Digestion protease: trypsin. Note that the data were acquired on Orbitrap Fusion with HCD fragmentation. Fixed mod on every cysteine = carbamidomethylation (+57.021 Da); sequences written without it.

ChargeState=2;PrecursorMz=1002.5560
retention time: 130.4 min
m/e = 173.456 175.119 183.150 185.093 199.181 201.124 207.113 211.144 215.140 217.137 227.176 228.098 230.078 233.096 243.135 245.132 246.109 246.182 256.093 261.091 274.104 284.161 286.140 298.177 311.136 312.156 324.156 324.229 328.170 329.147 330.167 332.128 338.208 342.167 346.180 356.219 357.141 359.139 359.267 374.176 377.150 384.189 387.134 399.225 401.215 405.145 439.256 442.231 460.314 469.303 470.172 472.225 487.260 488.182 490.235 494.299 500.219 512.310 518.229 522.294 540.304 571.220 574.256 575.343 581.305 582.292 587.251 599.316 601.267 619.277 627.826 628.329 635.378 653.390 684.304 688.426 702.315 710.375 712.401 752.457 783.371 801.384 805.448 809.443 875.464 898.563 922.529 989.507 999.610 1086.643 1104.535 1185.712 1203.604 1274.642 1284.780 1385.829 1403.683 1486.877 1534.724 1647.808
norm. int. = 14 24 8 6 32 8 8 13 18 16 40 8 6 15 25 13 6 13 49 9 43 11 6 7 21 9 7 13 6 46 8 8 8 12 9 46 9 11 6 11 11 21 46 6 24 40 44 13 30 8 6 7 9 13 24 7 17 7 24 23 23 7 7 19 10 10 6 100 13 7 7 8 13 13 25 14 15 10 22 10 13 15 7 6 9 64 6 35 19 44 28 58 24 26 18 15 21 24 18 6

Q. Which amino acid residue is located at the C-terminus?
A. The residue is lysine (K).

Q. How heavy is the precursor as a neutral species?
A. 2003.097 Da; that is (m/z − 1.00728) times 2.

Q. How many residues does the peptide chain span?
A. It has 19 residues.

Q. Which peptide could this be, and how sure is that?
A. N[Deamidated]GTMITTVVSTPLLDTIVK (confident, 99%)

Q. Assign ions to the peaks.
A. a3 246.109, y2 246.182, b3-H2O 256.093, b3 274.104, int(STP) 286.140, int(LDT-H2O) 312.156, int(PLL) 324.229, int(TMI-H2O) 328.170, int(LDT) 330.167, int(TMI) 346.180, y3 359.267, a4 377.150, b4-H2O 387.134, int(STPL) 399.225, b4 405.145, int(PLLD) 439.256, y4 460.314, a5 490.235, b5-H2O 500.219, b5 518.229, int(PLLDT) 540.304, y5 575.343, b6-H2O 601.267, b6 619.277, int(PLLDTI) 653.390, y6 688.426, b7-H2O 702.315, b8-H2O 801.384, y8 898.563, y9 999.610, y10 1086.643, y11 1185.712, b12 1203.604, y12 1284.780, y13 1385.829, y14 1486.877

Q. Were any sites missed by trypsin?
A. No missed sites.

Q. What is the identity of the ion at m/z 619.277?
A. m/z 619.277 represents b6, namely the first 6 residues (NGTMIT), charge 1+.

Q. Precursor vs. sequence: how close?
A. The m/z calculates to 1002.5503, so the error is +5.7 ppm.

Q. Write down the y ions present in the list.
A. y2, y3, y4, y5, y6, y8, y9, y10, y11, y12, y13 and y14.